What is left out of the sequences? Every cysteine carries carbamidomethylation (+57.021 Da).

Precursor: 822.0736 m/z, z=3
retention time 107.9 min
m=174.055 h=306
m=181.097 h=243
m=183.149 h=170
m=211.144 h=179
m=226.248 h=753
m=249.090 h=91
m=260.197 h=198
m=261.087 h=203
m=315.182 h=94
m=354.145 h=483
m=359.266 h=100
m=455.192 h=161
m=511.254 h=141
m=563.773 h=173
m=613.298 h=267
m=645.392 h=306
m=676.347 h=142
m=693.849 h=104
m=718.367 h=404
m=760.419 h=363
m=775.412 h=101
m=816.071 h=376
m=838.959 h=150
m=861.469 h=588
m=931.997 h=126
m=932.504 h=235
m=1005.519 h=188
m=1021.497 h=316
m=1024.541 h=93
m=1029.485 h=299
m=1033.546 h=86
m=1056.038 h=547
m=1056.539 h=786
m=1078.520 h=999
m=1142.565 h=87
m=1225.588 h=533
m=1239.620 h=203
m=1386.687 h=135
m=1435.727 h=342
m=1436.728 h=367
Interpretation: YW[Trp->Kynurenin]TM[Oxidation]WKLPLFGCTDSAQVLK, 0.85
Chemical formula: C114H170N26O31S2
Mass error: +0.9 ppm
Matched intensity: 83%
Measured neutral mass: 2463.199 Da
Matched peaks:
internal-LP-CO: 183.149
internal-LP: 211.144
internal-TM[Oxidation]: 249.090
y2: 260.197
internal-WK: 315.182
b2: 354.145
y3: 359.266
b3: 455.192
y9++: 511.254
b8++: 563.773
y11++: 613.298
y6: 645.392
b10++: 693.849
y13++: 718.367
y7: 760.419
prec-H2O+++: 816.071
y15++: 838.959
y8: 861.469
y16++: 931.997
y16++ M+1: 932.504
y17++: 1005.519
y9: 1021.497
b7: 1029.485
y18++: 1056.038
y18++ M+1: 1056.539
y10: 1078.520
y19-NH3++: 1142.565
y11: 1225.588
b9: 1239.620
b10: 1386.687
y13: 1435.727
y13 M+1: 1436.728

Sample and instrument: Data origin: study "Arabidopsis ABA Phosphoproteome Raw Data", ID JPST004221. Species sampled: Arabidopsis thaliana. Sample details: strain: Col-0; genotype: wild type; material: shoot; treatment: abscisic acid (ABA); dose: 50 µM; time: 90 min; extract: phosphopeptide enrichment (HAMMOC). Protease: trypsin. Spectra from Q Exactive, fragmentation method HCD.